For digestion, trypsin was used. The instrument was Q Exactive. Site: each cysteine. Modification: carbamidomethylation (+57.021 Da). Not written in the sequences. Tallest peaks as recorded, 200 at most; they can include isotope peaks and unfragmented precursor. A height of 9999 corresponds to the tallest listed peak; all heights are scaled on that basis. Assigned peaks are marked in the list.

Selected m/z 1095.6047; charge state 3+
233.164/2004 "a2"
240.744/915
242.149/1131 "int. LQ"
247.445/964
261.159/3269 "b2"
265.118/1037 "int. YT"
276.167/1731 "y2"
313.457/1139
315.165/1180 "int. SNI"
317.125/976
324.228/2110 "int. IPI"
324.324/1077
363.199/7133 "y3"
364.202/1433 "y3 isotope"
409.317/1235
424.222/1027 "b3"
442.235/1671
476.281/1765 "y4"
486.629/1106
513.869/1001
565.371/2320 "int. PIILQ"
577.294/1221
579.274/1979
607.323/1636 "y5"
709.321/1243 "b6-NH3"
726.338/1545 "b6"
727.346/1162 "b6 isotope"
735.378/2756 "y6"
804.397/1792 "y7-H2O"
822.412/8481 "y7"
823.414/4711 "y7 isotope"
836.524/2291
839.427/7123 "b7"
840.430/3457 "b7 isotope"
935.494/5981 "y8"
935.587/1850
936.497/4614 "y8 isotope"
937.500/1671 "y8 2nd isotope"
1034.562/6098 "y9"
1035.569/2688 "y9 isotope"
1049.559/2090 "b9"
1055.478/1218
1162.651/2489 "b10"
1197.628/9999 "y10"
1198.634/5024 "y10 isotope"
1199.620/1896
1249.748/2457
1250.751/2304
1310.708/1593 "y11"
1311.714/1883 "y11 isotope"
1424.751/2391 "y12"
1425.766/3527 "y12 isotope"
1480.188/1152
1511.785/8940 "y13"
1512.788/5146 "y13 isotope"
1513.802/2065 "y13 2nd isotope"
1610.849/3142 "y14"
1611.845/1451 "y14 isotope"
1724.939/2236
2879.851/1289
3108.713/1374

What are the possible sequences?
1) LFYTSNIPIILQSALVSNLYVISQMLSTR, probability 99%

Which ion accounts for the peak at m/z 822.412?
The ion at m/z 822.412 is y7, corresponding to the last 7 residues (SQMLSTR), charge 1+.

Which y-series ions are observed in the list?
y2, y3, y4, y5, y6, y7, y8, y9, y10, y11, y12, y13 and y14.

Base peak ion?
m/z 1197.628 is y10: the last 10 residues (YVISQMLSTR), charge 1+.

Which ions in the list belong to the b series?
b2, b3, b6, b7, b9 and b10.